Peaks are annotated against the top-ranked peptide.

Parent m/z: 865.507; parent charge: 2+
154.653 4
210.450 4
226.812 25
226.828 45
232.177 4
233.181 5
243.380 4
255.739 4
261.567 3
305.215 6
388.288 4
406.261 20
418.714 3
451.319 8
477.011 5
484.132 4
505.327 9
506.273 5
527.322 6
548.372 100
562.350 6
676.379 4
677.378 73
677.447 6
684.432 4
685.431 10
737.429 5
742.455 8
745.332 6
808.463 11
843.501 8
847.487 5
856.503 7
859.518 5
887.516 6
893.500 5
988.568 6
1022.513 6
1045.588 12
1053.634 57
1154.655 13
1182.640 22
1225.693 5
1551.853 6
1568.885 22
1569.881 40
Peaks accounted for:
y1	451.319
y2	548.372
y3	685.431
y4	742.455
y5	843.501
y7	1053.634
y7(2+)	527.322
y9	1225.693
b1	406.261
b2	505.327
b3	562.350
b4	677.378
b6	887.516
b7	988.568
b8	1045.588
b9	1182.640
a6	859.518
a9	1154.655
p-H2O(2+)	856.503
int PLTGH	506.273
cleaved tag	305.215
First choice: (tmtpro)-TVGDPLTGHPK(tmtpro)
Chance of being right: 99%
Also possible: none
Modifications: a TMTpro tag on the N-terminus and a TMTpro tag on K11 | Elemental formula: C65[13C]14H130N16[15N]4O22 | Share of listed intensity explained: 63% | Cleavages seen: 9 of 10 | Order not shown by the fragments: P5-L6

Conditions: Cleaved with trypsin. Mass spectrometer: Orbitrap Fusion Lumos.